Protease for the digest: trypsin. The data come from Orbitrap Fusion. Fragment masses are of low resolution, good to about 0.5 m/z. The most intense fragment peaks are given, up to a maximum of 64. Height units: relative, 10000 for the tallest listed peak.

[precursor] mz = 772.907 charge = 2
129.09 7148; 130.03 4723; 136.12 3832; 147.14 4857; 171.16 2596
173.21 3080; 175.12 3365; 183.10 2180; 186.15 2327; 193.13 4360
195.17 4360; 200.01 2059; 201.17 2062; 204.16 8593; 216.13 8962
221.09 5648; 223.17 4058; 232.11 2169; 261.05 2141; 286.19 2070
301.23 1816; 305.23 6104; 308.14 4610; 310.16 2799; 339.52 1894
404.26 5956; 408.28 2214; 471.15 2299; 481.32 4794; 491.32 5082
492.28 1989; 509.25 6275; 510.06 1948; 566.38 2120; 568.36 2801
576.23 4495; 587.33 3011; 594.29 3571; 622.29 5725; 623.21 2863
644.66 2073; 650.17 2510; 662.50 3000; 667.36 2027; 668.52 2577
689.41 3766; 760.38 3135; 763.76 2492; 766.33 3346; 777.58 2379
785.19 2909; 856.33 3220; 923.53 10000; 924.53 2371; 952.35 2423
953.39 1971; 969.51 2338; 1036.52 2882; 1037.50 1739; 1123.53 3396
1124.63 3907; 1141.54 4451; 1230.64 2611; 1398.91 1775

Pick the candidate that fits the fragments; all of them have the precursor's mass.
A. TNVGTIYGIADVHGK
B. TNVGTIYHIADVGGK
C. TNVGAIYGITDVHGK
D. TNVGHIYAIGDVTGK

Candidate D, TNVGHIYAIGDVTGK. Ion types: b and y; matched: 6 for A, 7 for B, 6 for C and 19 for D.

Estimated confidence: secure
Interpreted peaks:
- y1+, 147.14
- y2+, 204.16
- y3+, 305.23
- y4+, 404.26
- y6+, 576.23
- y7+, 689.41
- y8+, 760.38
- y9+, 923.53
- y10+, 1036.52
- y11++, 587.33
- y12+, 1230.64
- b2+, 216.13
- b5+, 509.25
- b6+, 622.29
- b8+, 856.33
- b9+, 969.51
- b11+, 1141.54
- y1-H2O+, 129.09
- y2-H2O+, 186.15
- b5-H2O+, 491.32
- b11-H2O+, 1123.53
- a5+, 481.32
- precursor-H2O++, 763.76
- imm. Y, 136.12
- b5+ isotope, 510.06
- b6+ isotope, 623.21
- y9+ isotope, 924.53
- y10+ isotope, 1037.50